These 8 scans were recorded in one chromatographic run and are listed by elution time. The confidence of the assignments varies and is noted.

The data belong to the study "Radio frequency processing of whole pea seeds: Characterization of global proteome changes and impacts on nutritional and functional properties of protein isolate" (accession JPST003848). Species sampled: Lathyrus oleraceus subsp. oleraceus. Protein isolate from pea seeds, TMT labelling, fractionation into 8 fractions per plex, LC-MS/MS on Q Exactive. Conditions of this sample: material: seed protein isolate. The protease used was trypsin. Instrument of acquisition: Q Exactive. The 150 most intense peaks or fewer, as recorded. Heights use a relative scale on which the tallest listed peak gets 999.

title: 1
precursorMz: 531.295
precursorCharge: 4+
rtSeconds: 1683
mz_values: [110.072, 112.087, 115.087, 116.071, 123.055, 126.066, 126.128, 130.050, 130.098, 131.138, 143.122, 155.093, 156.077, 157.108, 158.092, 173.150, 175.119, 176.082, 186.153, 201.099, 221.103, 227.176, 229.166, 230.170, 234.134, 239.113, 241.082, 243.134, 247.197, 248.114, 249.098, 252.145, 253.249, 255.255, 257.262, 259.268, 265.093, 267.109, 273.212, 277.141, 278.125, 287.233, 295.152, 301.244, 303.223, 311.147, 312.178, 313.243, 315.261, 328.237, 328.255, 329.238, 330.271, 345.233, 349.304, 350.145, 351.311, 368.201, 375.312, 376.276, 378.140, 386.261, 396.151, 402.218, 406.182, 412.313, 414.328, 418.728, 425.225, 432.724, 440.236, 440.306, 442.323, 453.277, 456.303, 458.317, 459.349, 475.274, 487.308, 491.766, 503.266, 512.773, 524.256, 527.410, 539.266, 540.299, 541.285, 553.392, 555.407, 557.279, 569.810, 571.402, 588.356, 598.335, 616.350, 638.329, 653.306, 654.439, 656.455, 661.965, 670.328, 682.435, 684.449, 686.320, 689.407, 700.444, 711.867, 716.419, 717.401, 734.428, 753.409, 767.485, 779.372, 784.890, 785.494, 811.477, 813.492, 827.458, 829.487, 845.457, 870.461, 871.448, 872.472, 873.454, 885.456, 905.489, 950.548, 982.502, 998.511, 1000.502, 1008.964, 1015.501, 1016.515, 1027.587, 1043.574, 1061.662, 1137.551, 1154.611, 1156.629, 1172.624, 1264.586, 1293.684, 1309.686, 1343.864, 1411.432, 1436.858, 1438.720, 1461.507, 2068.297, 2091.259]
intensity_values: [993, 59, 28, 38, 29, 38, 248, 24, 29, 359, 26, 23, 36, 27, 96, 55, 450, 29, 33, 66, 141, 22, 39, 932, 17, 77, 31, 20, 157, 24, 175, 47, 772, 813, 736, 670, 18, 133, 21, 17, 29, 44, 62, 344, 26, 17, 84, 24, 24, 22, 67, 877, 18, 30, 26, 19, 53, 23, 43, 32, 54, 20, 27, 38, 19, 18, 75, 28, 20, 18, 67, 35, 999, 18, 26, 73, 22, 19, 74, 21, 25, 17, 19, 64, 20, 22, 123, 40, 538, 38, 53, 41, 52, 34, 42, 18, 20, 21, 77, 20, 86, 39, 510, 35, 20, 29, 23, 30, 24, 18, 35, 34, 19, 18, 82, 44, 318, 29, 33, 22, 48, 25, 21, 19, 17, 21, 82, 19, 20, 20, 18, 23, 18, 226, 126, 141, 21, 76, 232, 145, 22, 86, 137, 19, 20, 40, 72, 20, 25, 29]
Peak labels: none made
Assignment: unidentified

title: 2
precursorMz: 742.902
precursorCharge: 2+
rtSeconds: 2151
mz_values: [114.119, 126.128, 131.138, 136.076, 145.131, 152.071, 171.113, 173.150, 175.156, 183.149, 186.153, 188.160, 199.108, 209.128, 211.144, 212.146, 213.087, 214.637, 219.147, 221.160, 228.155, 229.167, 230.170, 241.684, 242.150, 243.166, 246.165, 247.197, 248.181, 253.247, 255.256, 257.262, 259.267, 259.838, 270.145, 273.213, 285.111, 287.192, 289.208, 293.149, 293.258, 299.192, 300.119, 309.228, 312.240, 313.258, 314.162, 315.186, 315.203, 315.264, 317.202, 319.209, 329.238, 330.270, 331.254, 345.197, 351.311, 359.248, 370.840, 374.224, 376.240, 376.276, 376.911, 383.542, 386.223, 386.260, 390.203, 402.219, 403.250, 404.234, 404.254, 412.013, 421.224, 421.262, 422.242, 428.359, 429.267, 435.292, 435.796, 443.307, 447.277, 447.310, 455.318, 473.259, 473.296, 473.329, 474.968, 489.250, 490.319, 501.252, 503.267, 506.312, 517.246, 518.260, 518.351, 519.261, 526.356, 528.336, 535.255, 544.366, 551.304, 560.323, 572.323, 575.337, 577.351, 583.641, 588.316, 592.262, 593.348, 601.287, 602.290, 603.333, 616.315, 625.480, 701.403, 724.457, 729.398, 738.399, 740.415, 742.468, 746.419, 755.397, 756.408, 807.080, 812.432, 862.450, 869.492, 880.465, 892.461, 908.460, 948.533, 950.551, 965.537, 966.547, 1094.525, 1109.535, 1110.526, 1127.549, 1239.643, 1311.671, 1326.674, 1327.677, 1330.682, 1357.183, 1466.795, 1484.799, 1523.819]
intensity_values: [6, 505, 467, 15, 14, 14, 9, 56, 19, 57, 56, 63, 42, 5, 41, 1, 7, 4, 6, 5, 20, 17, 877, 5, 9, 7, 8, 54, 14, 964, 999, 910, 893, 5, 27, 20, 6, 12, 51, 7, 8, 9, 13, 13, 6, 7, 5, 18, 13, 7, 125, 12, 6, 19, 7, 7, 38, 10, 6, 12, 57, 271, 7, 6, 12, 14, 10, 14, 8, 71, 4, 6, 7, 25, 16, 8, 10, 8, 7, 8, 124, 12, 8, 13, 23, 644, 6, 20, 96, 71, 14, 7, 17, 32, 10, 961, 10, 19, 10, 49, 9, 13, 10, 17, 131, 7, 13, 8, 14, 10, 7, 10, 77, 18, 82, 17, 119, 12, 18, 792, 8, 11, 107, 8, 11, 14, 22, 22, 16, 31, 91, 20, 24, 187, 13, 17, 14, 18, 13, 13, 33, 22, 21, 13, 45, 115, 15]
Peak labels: none made
Assignment: unassigned

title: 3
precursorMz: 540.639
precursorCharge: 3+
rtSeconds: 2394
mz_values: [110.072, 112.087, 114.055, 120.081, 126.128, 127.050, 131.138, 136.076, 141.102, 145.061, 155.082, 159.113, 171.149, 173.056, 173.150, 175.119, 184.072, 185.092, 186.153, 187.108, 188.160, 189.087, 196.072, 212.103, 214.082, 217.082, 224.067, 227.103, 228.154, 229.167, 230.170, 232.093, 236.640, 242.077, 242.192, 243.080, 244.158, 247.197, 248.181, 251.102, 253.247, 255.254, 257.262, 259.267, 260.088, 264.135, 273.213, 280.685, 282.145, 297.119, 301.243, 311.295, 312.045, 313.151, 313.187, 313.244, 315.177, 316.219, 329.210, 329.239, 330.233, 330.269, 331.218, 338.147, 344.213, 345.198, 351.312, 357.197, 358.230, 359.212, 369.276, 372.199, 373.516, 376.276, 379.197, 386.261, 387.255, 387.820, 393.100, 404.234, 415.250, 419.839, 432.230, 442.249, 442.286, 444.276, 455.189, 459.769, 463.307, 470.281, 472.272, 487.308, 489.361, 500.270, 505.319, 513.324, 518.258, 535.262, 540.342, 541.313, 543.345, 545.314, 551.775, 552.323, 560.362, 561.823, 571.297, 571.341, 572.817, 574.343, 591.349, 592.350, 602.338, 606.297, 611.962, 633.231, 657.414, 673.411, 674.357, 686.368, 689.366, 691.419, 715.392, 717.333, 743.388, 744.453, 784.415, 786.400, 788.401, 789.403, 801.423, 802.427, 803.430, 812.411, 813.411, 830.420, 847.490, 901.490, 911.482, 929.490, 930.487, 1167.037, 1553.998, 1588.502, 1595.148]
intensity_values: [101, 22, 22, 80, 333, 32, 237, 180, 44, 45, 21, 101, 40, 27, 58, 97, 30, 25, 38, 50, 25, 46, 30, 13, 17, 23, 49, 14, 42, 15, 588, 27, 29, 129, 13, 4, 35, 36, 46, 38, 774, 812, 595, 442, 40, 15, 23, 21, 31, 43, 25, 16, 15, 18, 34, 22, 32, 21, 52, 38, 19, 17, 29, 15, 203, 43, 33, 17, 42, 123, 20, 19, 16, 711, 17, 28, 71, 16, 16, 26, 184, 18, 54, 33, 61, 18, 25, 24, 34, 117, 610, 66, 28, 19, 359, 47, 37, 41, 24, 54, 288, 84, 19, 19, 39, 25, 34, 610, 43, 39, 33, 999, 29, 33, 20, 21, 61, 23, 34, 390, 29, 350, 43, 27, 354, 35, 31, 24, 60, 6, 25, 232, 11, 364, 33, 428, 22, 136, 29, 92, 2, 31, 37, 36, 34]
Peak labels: y1 (376.276), y2 (505.319), y3 (592.350), y4 (691.419), b1 (344.213), b2 (415.250), b3 (472.272), b4 (571.341), b5 (686.368), b6 (743.388), b7 (830.420), b8 (929.490), y2-H2O (487.308), y2-H2O^2 (244.158), y3-H2O (574.343), y4-H2O (673.411), b7-H2O (812.411), b8-H2O (911.482), a1 (316.219), a2 (387.255), a3 (444.276), a4 (543.345), a6 (715.392), a7 (802.427), a8 (901.490), int(GS-H2O) (127.050), int(GS) (145.061), int(SV-CO) (159.113), int(N[Deamidated]G) (173.056), int(SV) (187.108), int(SE-CO) (189.087), int(SE) (217.082), int(N[Deamidated]GS-H2O) (242.077), int(N[Deamidated]GS) (260.088), intact tag (230.170), tag reporter (126.128), tag reporter (131.138), int(N[Deamidated]GS-H2O) 13C (243.080), a7 13C (803.430), b7-H2O 13C (813.411), b8 13C (930.487)
Assignment: [TMT6plex]-NAGVN[Deamidated]GSVVSEK[TMT6plex]
How sure: 0.99
Formula: C63[13C]8H120N16[15N]2O24
Explained intensity: 58%
Bonds covered: 11 of 11

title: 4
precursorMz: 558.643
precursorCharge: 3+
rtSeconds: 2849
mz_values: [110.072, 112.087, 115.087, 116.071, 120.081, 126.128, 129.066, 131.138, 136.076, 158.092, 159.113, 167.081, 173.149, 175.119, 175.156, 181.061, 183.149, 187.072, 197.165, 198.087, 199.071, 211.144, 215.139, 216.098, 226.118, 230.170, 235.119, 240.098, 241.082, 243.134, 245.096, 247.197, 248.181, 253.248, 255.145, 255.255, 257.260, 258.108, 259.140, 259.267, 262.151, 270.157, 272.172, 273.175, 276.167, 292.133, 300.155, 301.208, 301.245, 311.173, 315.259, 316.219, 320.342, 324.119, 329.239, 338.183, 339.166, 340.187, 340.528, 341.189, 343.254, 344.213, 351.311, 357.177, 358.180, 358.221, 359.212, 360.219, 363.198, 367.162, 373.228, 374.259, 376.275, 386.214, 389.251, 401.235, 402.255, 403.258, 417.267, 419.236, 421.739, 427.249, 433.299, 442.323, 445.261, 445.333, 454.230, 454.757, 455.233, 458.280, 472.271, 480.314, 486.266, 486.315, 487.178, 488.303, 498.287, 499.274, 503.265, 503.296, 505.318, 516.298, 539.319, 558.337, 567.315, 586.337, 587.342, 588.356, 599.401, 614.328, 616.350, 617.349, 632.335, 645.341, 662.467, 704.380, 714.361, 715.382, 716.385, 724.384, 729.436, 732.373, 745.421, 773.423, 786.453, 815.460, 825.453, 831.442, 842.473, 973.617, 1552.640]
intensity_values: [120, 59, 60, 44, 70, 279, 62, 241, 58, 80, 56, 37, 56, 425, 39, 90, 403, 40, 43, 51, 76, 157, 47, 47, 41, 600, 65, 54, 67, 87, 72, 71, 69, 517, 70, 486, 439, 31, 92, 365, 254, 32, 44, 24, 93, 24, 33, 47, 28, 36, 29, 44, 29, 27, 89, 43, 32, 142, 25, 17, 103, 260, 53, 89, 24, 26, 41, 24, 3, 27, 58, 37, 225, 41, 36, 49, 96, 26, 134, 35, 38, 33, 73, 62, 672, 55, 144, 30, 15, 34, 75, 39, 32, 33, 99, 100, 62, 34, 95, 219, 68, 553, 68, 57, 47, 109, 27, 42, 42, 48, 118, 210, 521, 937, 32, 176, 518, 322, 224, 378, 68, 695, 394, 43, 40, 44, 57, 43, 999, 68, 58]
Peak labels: y1 (175.119), y2 (276.167), y3 (389.251), y4 (503.296), y5 (632.335), y6 (745.421), y7 (842.473), y7^2 (421.739), b1 (344.213), b2 (445.261), b3 (516.298), b4 (645.341), b5 (732.373), b6 (831.442), y1-NH3 (158.092), y2-NH3 (259.140), y4-NH3 (486.266), y5-H2O (614.328), y7-NH3 (825.453), b2-H2O (427.249), b3-H2O (498.287), b3-NH3 (499.274), b5-H2O (714.361), a1 (316.219), a2 (417.267), a3 (488.303), a4 (617.349), a5 (704.380), int(PL-CO) (183.149), int(PL) (211.144), int(IT) (215.139), int(LE) (243.134), int(LEN-H2O) (339.166), int(PLE) (340.187), int(LEN) (357.177), int(PLEN) (454.230), int(PLENI) (567.315), imm. R-NH3 (112.087), intact tag (230.170), tag reporter (126.128), tag reporter (131.138), int(PLE) 13C (341.189), int(LEN) 13C (358.180), int(PLEN) 13C (455.233)
Assignment: [TMT6plex]-NTAESVPLENITR with an M+1 precursor
How sure: 0.99
Formula: C68[13C]4H122N19[15N]O25
Explained intensity: 58%
Bonds covered: 12 of 12
Protein match: Eukaryotic translation initiation factor 3 subunit K (KIW84_040699, A0A9D4XAY7)
Position in protein: 216-228

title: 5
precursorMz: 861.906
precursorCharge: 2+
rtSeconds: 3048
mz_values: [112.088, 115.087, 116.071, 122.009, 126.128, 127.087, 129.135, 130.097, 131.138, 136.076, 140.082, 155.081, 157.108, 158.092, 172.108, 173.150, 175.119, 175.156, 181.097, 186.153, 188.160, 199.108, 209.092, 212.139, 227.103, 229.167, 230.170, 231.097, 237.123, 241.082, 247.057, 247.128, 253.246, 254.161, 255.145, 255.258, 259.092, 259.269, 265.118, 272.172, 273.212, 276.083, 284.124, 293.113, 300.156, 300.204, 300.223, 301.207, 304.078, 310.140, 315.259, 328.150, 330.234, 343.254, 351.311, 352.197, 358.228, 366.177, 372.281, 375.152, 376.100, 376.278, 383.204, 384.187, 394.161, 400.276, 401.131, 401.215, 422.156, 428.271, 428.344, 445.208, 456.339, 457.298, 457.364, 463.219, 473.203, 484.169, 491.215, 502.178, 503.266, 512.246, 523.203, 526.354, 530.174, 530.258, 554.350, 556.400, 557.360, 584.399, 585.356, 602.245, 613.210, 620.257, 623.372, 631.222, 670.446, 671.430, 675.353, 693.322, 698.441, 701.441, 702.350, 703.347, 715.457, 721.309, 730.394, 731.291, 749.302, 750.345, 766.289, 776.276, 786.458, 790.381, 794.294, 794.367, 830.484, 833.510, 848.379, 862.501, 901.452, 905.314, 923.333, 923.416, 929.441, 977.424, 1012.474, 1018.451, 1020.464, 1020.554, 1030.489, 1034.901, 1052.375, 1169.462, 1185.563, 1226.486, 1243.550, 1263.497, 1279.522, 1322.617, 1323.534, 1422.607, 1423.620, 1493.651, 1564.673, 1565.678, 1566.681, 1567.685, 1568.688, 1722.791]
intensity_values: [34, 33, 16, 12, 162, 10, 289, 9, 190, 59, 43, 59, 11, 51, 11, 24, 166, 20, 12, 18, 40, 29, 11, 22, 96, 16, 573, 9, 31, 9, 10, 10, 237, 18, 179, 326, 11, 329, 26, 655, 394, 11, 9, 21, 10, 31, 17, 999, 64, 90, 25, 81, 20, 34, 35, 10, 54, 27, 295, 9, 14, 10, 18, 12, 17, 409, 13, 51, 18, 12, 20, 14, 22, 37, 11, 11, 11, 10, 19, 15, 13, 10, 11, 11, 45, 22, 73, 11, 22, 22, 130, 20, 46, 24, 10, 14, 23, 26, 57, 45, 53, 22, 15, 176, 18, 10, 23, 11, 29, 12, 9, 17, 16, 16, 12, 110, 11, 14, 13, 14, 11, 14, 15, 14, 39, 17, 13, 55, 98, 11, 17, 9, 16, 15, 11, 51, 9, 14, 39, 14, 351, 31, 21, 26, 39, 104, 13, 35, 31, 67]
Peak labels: y1 (175.119), y2 (272.172), y3 (401.215), y4 (530.258), y5 (693.322), y6 (794.367), y7 (923.416), y8 (1020.464), y9 (1169.462), y10 (1226.486), y11 (1323.534), y12 (1422.607), b1 (301.207), b2 (400.276), b4 (554.350), b5 (703.347), b7 (929.441), b8 (1030.489), y1-H2O (157.108), y1-NH3 (158.092), y2-H2O (254.161), y2-NH3 (255.145), y3-H2O (383.204), y3-NH3 (384.187), y4-H2O (512.246), b8-H2O (1012.474), a1 (273.212), a2 (372.281), a4 (526.354), a5 (675.353), a7 (901.452), int(PG-CO) (127.087), int(PG) (155.081), int(PE-CO) (199.108), int(PE-H2O) (209.092), int(PE) (227.103), int(ET) (231.097), int(TY-CO) (237.123), int(EE-H2O) (241.082), int(C[+45.9877]P) (247.057), int(EE) (259.092), int(TY) (265.118), int(YE) (293.113), int(PGC[+45.9877]) (304.078), int(PET-H2O) (310.140), int(PET) (328.150), int(C[+45.9877]PE) (376.100), int(ETY) (394.161), int(PGC[+45.9877]P) (401.131), int(YEE) (422.156), int(PETY) (491.215), int(ETYE) (523.203), int(PGC[+45.9877]PE) (530.174), int(PETYE) (620.257), int(PGC[+45.9877]PET) (631.222), int(PETYEE) (749.302), imm. R-NH3 (112.088), imm. Y (136.076), intact tag (230.170), tag reporter (126.128), tag reporter (129.135), tag reporter (131.138), y12 13C (1423.620)
Assignment: [+229.1629]-AVPGC[+45.9877]PETYEEPR
How sure: 0.90

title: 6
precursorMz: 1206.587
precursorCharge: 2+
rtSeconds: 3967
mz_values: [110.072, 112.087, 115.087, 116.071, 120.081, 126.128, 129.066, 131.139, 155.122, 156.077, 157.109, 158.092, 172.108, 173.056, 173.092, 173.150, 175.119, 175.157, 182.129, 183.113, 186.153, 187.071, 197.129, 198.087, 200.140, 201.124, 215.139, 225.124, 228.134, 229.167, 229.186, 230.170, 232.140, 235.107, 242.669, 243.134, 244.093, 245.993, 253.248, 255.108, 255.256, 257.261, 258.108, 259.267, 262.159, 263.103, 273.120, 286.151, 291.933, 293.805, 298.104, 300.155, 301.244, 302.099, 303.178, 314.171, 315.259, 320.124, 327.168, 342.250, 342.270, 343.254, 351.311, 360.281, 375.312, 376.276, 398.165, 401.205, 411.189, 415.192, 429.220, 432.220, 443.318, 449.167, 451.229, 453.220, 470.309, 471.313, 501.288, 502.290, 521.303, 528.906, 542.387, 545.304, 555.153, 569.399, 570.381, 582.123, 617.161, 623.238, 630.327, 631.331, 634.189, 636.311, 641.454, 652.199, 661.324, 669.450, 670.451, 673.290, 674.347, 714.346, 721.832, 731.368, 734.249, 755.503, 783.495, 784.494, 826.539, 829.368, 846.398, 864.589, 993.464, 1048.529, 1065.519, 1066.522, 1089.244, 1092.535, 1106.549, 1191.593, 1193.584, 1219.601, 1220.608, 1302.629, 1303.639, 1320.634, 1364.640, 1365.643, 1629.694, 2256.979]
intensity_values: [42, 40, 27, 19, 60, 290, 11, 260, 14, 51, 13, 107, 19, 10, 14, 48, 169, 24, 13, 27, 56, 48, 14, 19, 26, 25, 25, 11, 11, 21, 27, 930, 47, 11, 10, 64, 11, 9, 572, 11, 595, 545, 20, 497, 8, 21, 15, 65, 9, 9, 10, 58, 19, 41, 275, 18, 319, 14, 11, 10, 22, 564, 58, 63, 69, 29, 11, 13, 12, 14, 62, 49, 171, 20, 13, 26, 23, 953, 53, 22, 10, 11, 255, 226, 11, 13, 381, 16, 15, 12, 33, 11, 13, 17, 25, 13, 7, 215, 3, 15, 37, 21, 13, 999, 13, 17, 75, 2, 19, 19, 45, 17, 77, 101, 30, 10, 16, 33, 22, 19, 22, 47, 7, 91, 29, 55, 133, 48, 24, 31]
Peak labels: y1 (175.119), y2 (232.140), y3 (303.178), y4 (432.220), y5 (545.304), y6 (674.347), y7 (731.368), y8 (846.398), y9 (993.464), y10 (1092.535), y11 (1193.584), y13 (1364.640), y15 (1629.694), b1 (343.254), b2 (471.313), b3 (570.381), b4 (669.450), b5 (783.495), b7 (1048.529), b9 (1219.601), b10 (1320.634), y1-H2O (157.109), y1-NH3 (158.092), y3-NH3 (286.151), y4-NH3 (415.192), y7-NH3 (714.346), y8-NH3 (829.368), b10-H2O (1302.629), a1 (315.259), a2 (443.318), a3 (542.387), a4 (641.454), a5 (755.503), a9 (1191.593), int(AG) (129.066), int(DG) (173.056), int(TV-H2O) (183.113), int(GE) (187.071), int(QV-CO) (200.140), int(TV) (201.124), int(EL-CO) (215.139), int(EL-H2O) (225.124), int(QV) (228.134), int(FD-CO) (235.107), int(EL) (243.134), int(GNT-H2O) (255.108), int(EAG) (258.108), int(FD) (263.103), int(GNT) (273.120), int(GEL) (300.155), int(DGE) (302.099), int(LEA) (314.171), int(FDG) (320.124), int(FDGE) (449.167), imm. R-NH3 (112.087), imm. F (120.081), intact tag (230.170), tag reporter (126.128), tag reporter (131.139), b4 13C (670.451), b5 13C (784.494), b9 13C (1220.608), b10-H2O 13C (1303.639), y13 13C (1365.643)
Assignment: [+229.1629]-LQVVNC[+47.9847]NGNTVFDGELEAGR
How sure: 0.40
Competing matches: something else (0.60)

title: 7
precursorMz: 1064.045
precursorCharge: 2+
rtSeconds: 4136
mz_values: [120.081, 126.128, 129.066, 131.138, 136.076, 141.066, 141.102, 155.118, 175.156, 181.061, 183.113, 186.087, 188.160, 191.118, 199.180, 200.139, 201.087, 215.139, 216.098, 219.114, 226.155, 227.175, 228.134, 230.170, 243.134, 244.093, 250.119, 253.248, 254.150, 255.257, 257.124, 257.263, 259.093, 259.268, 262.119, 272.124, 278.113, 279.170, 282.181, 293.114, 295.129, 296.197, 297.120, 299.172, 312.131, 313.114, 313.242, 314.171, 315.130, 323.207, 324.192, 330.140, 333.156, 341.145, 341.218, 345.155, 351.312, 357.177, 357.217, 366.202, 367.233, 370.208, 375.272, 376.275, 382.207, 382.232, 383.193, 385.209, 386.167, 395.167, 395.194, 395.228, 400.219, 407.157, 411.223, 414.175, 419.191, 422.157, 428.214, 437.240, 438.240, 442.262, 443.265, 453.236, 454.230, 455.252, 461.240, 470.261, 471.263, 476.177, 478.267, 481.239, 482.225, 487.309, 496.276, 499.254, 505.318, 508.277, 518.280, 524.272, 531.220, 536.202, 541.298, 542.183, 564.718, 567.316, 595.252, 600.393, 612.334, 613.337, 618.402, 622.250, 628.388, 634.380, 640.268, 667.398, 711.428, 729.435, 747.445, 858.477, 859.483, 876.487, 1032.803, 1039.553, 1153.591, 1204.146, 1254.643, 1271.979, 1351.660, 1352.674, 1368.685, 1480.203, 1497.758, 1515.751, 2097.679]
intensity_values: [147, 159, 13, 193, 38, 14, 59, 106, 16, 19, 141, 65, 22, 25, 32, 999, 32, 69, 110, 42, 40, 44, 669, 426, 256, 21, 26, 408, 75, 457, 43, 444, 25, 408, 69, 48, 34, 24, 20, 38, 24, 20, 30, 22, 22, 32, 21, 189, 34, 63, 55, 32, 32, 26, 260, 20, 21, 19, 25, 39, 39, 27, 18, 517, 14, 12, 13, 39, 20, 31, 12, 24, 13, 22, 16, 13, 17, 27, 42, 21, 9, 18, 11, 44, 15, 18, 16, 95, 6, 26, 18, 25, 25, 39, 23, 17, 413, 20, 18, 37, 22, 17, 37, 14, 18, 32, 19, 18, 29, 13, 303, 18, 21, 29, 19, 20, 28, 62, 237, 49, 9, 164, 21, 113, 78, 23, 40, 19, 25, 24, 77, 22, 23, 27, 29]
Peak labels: y1 (376.275), y2 (505.318), y3 (618.402), y4 (747.445), y5 (876.487), y6 (1039.553), y7 (1153.591), y8 (1254.643), y9 (1368.685), y10 (1515.751), b2 (228.134), b3 (341.218), b4 (470.261), b5 (541.298), b6 (612.334), y2-H2O (487.309), y3-H2O (600.393), y4-H2O (729.435), y5-H2O (858.477), y9-NH3 (1351.660), b3-H2O (323.207), b3-NH3 (324.192), b4-NH3 (453.236), b5-NH3 (524.272), a2 (200.139), int(AF-CO) (191.118), int(IL-CO) (199.180), int(EA) (201.087), int(LE-CO) (215.139), int(NT) (216.098), int(AF) (219.114), int(IL) (227.175), int(LE) (243.134), int(NY-CO) (250.119), int(EE) (259.093), int(FN) (262.119), int(EAA) (272.124), int(NY) (278.113), int(YE) (293.114), int(NTN-H2O) (312.131), int(LEA) (314.171), int(NTN) (330.140), int(AFN) (333.156), int(LEAA) (385.209), int(NYE) (407.157), int(EAAF) (419.191), int(YEE) (422.157), int(NYEE) (536.202), imm. F (120.081), imm. Y (136.076), intact tag (230.170), tag reporter (126.128), tag reporter (131.138), b4 13C (471.263), b6 13C (613.337), y5-H2O 13C (859.483), y9-NH3 13C (1352.674)
Assignment: NILEAAFNTNYEEIEK[TMT6plex]
How sure: 0.99
Formula: C92[13C]4H148N21[15N]O32
Explained intensity: 65%
Bonds covered: 14 of 15

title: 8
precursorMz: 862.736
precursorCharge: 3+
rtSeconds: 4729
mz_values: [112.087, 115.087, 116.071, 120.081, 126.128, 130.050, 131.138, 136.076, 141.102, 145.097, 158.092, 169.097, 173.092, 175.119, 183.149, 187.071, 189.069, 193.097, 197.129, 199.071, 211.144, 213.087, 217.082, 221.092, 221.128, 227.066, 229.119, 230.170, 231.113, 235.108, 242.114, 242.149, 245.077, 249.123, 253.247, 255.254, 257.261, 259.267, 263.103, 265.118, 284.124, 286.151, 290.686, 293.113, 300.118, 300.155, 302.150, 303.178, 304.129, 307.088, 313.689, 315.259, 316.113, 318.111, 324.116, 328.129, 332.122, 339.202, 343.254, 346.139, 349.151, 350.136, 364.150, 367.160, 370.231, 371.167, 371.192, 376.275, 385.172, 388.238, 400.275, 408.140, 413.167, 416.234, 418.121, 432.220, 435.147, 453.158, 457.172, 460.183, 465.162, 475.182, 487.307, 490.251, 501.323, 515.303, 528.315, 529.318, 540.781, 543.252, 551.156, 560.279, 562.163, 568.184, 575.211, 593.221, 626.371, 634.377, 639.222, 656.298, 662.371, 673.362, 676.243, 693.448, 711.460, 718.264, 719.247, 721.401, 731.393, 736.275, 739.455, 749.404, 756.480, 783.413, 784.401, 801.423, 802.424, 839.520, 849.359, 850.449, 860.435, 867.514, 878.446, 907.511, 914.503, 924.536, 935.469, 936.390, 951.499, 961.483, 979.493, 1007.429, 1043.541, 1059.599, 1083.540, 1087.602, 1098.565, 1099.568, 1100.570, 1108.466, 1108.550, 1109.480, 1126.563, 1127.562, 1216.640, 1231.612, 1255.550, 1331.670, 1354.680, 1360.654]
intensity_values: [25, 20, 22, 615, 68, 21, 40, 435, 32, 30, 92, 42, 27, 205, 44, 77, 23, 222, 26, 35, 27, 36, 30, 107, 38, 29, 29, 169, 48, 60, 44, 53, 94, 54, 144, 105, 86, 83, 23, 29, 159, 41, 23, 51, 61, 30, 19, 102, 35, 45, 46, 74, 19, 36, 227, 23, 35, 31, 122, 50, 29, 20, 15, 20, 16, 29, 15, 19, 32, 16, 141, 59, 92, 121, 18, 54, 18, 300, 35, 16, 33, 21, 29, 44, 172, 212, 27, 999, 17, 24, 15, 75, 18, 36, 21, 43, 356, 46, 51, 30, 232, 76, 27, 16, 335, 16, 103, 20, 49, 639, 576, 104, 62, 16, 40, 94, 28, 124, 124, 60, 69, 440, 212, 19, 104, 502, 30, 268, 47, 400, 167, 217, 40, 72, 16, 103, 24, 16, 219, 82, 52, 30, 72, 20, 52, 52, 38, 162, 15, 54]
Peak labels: none made
Assignment: no reliable match